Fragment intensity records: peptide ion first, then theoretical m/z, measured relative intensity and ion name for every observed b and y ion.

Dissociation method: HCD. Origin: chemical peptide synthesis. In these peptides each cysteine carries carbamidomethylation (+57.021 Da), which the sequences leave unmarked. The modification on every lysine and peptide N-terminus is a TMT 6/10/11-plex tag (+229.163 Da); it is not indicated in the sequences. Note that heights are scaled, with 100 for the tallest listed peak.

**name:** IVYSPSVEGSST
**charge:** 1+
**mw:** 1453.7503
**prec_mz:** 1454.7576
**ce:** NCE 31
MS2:
m/z 343.254 intensidad 48 <b1+>,
m/z 442.323 intensidad 69 <b2+>,
m/z 480.194 intensidad 3 <y5+>,
m/z 579.262 intensidad 2 <y6+>,
m/z 605.386 intensidad 81 <b3+>,
m/z 692.418 intensidad 100 <b4+>,
m/z 763.347 intensidad 22 <y8+>,
m/z 789.471 intensidad 2 <b5+>,
m/z 850.379 intensidad 5 <y9+>,
m/z 876.503 intensidad 27 <b6+>,
m/z 975.571 intensidad 22 <b7+>,
m/z 1013.442 intensidad 2 <y10+>,
m/z 1104.614 intensidad 29 <b8+>,
m/z 1112.511 intensidad 1 <y11+>,
m/z 1161.635 intensidad 9 <b9+>,
m/z 1248.667 intensidad 11 <b10+>,
m/z 1335.699 intensidad 8 <b11+>
END

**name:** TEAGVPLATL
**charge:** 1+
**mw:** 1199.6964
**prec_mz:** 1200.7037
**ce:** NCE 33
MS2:
m/z 304.187 intensidad 1 <y3+>,
m/z 331.218 intensidad 6 <b1+>,
m/z 460.260 intensidad 15 <b2+>,
m/z 514.324 intensidad 12 <y5+>,
m/z 531.298 intensidad 14 <b3+>,
m/z 588.319 intensidad 75 <b4+>,
m/z 687.387 intensidad 100 <b5+>,
m/z 784.440 intensidad 5 <b6+>,
m/z 897.524 intensidad 13 <b7+>,
m/z 968.561 intensidad 9 <b8+>,
m/z 1069.609 intensidad 3 <b9+>
END

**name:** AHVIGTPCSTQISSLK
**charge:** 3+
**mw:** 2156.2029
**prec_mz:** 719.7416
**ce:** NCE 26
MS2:
m/z 301.207 intensidad 4 <b1+>,
m/z 354.224 intensidad 8 <b5++>,
m/z 376.276 intensidad 41 <y1+>,
m/z 404.748 intensidad 8 <b6++>,
m/z 438.266 intensidad 5 <b2+>,
m/z 453.274 intensidad 3 <b7++>,
m/z 489.360 intensidad 21 <y2+>,
m/z 533.289 intensidad 10 <b8++>,
m/z 537.335 intensidad 11 <b3+>,
m/z 576.392 intensidad 29 <y3+>,
m/z 576.805 intensidad 5 <b9++>,
m/z 626.842 intensidad 6 <y9++>,
m/z 627.329 intensidad 9 <b10++>,
m/z 650.419 intensidad 15 <b4+>,
m/z 663.424 intensidad 100 <y4+>,
m/z 675.368 intensidad 33 <y10++>,
m/z 691.358 intensidad 60 <b11++>,
m/z 707.440 intensidad 9 <b5+>,
m/z 725.892 intensidad 5 <y11++>,
m/z 747.900 intensidad 29 <b12++>,
m/z 776.508 intensidad 45 <y5+>,
m/z 791.416 intensidad 10 <b13++>,
m/z 808.488 intensidad 41 <b6+>,
m/z 904.567 intensidad 13 <y6+>,
m/z 1005.614 intensidad 4 <y7+>,
m/z 1065.571 intensidad 7 <b8+>,
m/z 1092.646 intensidad 4 <y8+>,
m/z 1253.651 intensidad 4 <b10+>,
m/z 1349.730 intensidad 5 <y10+>
END

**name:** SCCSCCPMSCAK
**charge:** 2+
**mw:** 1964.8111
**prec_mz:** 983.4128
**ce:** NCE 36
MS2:
m/z 317.202 intensidad 18 <b1+>,
m/z 376.276 intensidad 41 <y1+>,
m/z 447.313 intensidad 27 <y2+>,
m/z 461.738 intensidad 1 <y6++>,
m/z 477.233 intensidad 16 <b2+>,
m/z 607.344 intensidad 31 <y3+>,
m/z 637.264 intensidad 20 <b3+>,
m/z 694.376 intensidad 44 <y4+>,
m/z 724.296 intensidad 19 <b4+>,
m/z 825.416 intensidad 9 <y5+>,
m/z 884.326 intensidad 30 <b5+>,
m/z 922.469 intensidad 100 <y6+>,
m/z 1044.357 intensidad 60 <b6+>,
m/z 1082.499 intensidad 27 <y7+>,
m/z 1141.410 intensidad 4 <b7+>,
m/z 1242.530 intensidad 17 <y8+>,
m/z 1272.450 intensidad 24 <b8+>,
m/z 1329.562 intensidad 18 <y9+>,
m/z 1359.482 intensidad 18 <b9+>,
m/z 1489.593 intensidad 10 <y10+>,
m/z 1519.513 intensidad 12 <b10+>,
m/z 1590.550 intensidad 9 <b11+>,
m/z 1649.623 intensidad 8 <y11+>
END